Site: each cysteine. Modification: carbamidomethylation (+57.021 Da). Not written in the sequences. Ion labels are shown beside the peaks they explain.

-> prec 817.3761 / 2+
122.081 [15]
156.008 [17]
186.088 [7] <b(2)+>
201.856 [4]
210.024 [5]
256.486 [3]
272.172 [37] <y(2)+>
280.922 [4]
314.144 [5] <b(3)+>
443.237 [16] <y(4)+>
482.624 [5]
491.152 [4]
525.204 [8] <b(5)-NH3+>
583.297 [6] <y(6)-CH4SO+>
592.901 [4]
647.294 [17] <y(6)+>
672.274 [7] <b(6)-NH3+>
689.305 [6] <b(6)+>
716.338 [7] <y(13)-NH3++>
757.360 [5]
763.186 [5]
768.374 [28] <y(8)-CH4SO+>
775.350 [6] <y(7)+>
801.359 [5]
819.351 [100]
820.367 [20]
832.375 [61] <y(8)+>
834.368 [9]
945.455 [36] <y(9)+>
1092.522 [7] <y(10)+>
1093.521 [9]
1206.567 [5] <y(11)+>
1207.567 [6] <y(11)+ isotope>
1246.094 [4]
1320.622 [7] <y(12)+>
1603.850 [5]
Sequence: GQQNNFLGQGM(+15.99)GNPR (99%)
Mods: oxidation on M11; Formula: C66H104N24O23S; Monoisotopic mass: 1632.7427 Da; Error: -3.1 ppm; Matched intensity: 55%; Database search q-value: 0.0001; Organism: Synechocystis sp.; Order taken from the database: G1-Q2, G10-M11, G12-N13, P14-R15

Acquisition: The sample material stems from Synechocystis sp. PCC 6803 substr. GT-S. The sample: treatment: BS3 chemical cross-linking. The proteins were cleaved with trypsin. MS used: Q Exactive HF.